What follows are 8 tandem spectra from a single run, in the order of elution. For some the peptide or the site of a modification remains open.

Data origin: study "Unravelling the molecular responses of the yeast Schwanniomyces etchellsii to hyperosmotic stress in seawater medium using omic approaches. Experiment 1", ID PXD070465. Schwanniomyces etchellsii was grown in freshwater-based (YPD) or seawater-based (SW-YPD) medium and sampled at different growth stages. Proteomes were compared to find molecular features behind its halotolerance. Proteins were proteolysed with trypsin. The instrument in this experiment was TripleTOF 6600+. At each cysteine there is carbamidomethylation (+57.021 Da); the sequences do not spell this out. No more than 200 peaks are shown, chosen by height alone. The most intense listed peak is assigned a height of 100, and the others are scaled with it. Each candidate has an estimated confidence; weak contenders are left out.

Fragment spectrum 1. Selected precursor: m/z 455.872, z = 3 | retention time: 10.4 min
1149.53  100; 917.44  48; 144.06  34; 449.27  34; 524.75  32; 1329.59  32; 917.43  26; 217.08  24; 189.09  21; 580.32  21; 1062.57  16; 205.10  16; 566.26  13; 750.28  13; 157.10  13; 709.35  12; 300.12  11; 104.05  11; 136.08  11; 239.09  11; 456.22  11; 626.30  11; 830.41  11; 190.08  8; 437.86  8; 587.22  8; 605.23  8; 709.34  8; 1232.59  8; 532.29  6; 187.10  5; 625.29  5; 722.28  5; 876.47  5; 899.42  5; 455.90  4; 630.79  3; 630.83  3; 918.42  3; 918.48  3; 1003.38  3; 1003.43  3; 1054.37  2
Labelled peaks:
449.27 → y4
580.32 → y5 +M
830.41 → y7 +SY
917.44 → y8 +S
524.75 → y9^2 +M
1149.53 → y10 +T
217.08 → b2 +DT
899.42 → y8-H2O
566.26 → y10-H2O^2
1232.59 → y11-H2O
300.12 → b3-H2O
605.23 → b6-H2O
189.09 → a2
104.05 → immonium M
136.08 → immonium Y
Candidate: DTTMSSYMSSKK 99%
Elemental formula: C55H92N14O22S2 | Residues the ladder does not order: D1-T2, S6-Y7, S9-K12

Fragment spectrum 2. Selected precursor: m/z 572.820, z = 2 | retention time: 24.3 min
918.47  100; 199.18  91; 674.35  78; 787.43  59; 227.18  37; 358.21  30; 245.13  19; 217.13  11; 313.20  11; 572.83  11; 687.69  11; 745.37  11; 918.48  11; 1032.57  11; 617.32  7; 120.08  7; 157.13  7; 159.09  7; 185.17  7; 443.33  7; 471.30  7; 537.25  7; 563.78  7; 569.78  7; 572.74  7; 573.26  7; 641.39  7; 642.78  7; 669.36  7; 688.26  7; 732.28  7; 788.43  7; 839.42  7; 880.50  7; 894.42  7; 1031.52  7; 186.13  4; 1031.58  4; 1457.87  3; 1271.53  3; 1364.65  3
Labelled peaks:
617.32 → y6
674.35 → y7 +G
787.43 → y8 +L
918.47 → y9 +M
227.18 → b2 +IL
358.21 → b3 +M
471.30 → b4 +L
199.18 → a2
245.13 → internal-LM
788.43 → y8 isotope
Candidate: ILMLGLDNAGK 90%
Elemental formula: C50H89N13O15S | Residues the ladder does not order: L6-K11

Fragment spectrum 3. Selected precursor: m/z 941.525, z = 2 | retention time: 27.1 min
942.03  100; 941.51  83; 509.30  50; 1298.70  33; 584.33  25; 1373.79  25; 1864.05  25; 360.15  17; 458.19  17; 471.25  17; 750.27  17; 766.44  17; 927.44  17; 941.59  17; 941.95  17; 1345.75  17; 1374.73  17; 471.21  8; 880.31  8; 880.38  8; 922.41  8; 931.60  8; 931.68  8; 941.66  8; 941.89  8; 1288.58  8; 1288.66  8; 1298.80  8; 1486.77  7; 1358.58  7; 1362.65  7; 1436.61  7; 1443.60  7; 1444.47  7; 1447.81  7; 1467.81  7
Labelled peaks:
509.30 → y5
766.44 → y8 +SGI
1298.70 → y13
471.25 → b4
584.33 → b5 +I
941.51 → precursor^2
Candidate: DNKLIGNFTLSGIPPAPK 60%

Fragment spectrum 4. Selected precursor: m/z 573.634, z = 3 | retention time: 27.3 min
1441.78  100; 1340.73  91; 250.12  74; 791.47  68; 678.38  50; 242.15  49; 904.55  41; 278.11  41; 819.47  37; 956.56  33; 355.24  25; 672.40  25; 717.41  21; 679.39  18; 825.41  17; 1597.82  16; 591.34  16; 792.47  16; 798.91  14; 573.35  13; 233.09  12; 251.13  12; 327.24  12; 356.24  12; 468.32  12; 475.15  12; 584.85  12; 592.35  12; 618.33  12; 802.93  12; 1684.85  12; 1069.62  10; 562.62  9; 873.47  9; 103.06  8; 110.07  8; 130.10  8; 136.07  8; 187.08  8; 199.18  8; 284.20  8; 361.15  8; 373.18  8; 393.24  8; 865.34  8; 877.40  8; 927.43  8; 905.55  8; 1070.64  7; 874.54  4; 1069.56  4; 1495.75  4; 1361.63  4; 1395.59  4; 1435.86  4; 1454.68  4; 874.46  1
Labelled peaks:
672.40 → y6
819.47 → y7 +F
1069.62 → y9 +LH
584.85 → y10^2 +V
1340.73 → y12 +GD
1441.78 → y13 +T
802.93 → y14^2 +Y
278.11 → b2 +NY
361.15 → b3-H2O
250.12 → a2
110.07 → immonium H
136.07 → immonium Y
Candidate: NYTGDVLHFGLVVER 99%
Elemental formula: C78H119N21O23 | Residues the ladder does not order: G4-D5, L7-H8, G10-R15

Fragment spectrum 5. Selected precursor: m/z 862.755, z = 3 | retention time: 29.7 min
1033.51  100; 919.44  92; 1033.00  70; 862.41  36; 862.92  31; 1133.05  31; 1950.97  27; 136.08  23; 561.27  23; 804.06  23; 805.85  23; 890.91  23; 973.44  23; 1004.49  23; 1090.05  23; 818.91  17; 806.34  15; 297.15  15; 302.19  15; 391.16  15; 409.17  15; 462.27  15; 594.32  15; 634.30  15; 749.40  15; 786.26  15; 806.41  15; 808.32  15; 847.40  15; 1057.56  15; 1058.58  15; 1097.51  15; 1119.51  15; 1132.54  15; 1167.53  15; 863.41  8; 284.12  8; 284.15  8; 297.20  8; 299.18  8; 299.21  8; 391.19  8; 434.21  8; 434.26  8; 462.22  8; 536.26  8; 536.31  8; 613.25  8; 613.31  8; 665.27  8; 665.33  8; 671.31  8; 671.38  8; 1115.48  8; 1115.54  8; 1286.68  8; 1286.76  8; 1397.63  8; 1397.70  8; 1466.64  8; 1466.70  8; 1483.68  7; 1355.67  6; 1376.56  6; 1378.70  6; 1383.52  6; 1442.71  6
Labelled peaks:
462.27 → y4
818.91 → y14^2
847.40 → y15^2 +G
890.91 → y16^2 +S
919.44 → y17^2 +G
1950.97 → y18 +L
1004.49 → y19^2 +G
1033.00 → y20^2 +G
1133.05 → y22^2 +SL
409.17 → b4
806.41 → b9
1097.51 → b12 +SGF
665.33 → y11-H2O^2
391.16 → b4-H2O
561.27 → b6-H2O
1033.51 → y20^2 isotope
Candidate: SAYSLGGLGSGFAANEEELRDLSSR 90%
Elemental formula: C109H172N32O41 | Residues the ladder does not order: S1-Y3, A13-D21, L22-R25

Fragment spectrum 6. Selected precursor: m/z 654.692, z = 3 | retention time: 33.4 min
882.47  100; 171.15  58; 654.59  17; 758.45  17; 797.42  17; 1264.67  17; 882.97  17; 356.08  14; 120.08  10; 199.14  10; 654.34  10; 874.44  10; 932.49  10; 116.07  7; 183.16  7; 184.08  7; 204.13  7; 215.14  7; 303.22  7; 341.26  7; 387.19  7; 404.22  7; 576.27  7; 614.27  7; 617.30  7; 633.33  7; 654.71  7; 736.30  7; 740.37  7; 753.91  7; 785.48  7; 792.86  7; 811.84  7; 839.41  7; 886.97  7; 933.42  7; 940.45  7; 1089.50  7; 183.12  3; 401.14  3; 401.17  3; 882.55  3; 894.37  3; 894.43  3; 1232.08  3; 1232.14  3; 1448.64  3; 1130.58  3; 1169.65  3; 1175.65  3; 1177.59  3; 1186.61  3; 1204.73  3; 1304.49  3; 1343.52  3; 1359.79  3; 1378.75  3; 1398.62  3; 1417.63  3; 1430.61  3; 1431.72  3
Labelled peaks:
204.13 → y2 +GK
404.22 → y4 +AE
940.45 → y8
1264.67 → y11 +PKV
753.91 → y13^2 +EL
797.42 → y14^2 +S
882.47 → y16^2 +GL
199.14 → b2 +VV
387.19 → y4-NH3
171.15 → a2
882.97 → y16^2 isotope
Candidate: VVGLSELPKVYELMAEGK 90%
Elemental formula: C89H148N20O27S | Residues the ladder does not order: G3-L4, E6-L7, P8-V10, Y11-M14, A15-E16, G17-K18

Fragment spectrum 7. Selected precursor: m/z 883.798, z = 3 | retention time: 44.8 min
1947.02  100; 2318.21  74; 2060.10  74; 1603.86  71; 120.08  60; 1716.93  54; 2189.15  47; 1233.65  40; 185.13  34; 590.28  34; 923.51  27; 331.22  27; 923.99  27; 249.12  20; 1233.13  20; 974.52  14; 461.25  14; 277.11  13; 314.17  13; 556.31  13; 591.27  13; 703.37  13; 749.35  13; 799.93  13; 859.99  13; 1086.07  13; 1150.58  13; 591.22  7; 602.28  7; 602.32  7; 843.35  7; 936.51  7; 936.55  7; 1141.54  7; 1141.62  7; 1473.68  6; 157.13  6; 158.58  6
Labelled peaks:
331.22 → y2 +RR
1603.86 → y14
1716.93 → y15 +I
1947.02 → y17 +TE
2060.10 → y18 +L
2189.15 → y19 +E
2318.21 → y20 +E
1233.13 → y21^2 +F
185.13 → b2 +AI
590.28 → b5 +FEE
703.37 → b6 +L
1086.07 → y19-H2O^2
1150.58 → y20-H2O^2
157.13 → a2
314.17 → internal-ELA
120.08 → immonium F
Candidate: AIFEELTEIPVSVELASDFLDRR 90%
Elemental formula: C119H189N29O39 | Residues the ladder does not order: A1-I2, T7-E8, P10-D21

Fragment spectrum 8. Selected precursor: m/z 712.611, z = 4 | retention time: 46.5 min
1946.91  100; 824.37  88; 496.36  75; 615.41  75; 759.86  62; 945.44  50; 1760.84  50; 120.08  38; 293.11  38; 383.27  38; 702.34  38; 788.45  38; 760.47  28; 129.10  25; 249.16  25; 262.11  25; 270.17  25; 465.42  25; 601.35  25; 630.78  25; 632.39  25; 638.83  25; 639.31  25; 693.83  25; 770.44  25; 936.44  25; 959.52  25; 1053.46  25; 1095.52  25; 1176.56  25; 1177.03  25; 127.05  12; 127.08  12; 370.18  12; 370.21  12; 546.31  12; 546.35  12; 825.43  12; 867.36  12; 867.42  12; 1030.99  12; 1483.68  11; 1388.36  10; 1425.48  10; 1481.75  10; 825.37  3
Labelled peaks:
702.34 → y10^2
759.86 → y11^2 +D
824.37 → y12^2 +E
1760.84 → y13 +L
945.44 → y14^2 +E
1946.91 → y15 +G
1176.56 → y18^2 +YEI
383.27 → b4
496.36 → b5 +I
788.45 → b7 +YE
693.83 → y10-NH3^2
936.44 → y14-H2O^2
770.44 → b7-H2O
760.47 → a7
120.08 → immonium F
Candidate: LGVLIYEIGELEDQFIDRYDQYR 90%
Elemental formula: C130H195N31O41 | Residues the ladder does not order: L1-L4, Y6-E7, Q14-R23